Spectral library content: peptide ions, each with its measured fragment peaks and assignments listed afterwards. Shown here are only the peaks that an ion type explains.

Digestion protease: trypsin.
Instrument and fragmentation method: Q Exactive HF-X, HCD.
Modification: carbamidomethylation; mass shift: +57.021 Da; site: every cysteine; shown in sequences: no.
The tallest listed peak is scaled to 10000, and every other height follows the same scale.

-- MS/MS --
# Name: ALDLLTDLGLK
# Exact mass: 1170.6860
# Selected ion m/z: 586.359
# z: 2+
# m/e,intensity,ion
129.10,466,y1-H2O
130.09,330,y1-NH3
147.12,619,y1
157.14,10000,a2
185.13,5024,b2
199.18,848,int. LL-CO
201.13,1742,int. LD-CO
227.18,667,int. LL
229.12,1747,int. LD
300.16,7236,b3
317.22,1584,y3
342.21,1028,int. LDL
385.25,1379,a4
387.19,441,int. TDLG
413.25,1492,b4
430.31,2407,y4
545.34,1169,y5
646.39,4944,y6
759.47,5977,y7
872.56,2361,y8
969.57,516,y9-H2O
987.58,7002,y9
Est. probability: 99%

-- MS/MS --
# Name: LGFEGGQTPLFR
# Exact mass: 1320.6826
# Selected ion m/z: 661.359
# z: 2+
# m/e,intensity,ion
120.08,10000,imm. F
143.12,249,a2
171.12,1188,b2
175.12,1089,y1
177.10,1375,int. GF-CO
205.10,1199,int. GF
249.13,1550,int. FE-CO
277.12,1870,int. FE
305.17,271,y2-NH3
318.19,1742,b3
322.19,651,y2
334.14,1025,int. GFE
418.25,388,y3-NH3
419.23,674,a4
447.23,589,b4
515.31,366,y4-NH3
532.33,4009,y4
633.38,2131,y5
761.44,985,y6
818.46,2108,y7
858.46,472,y8-NH3
875.48,9048,y8
986.51,745,y9-H2O
987.50,291,y9-NH3
1004.53,3706,y9
1151.60,583,y10
1208.62,1388,y11
Est. probability: 99%

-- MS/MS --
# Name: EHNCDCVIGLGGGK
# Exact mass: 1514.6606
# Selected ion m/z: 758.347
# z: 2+
# m/e,intensity,ion
129.10,1867,y1-H2O
147.11,1492,y1
204.14,1303,y2
249.10,6037,b2-H2O
261.16,2128,y3
267.11,8787,b2
318.18,7834,y4
363.15,1890,b3-H2O
381.16,1953,b3
431.27,1424,y5
488.29,10000,y6
601.37,3564,y7
693.83,3194,y13 2+
749.34,7357,prec-H2O 2+
860.48,1867,y9
897.31,1240,b7-H2O
975.50,1540,y10
1135.54,2687,y11
1249.58,5969,y12
Est. probability: 99%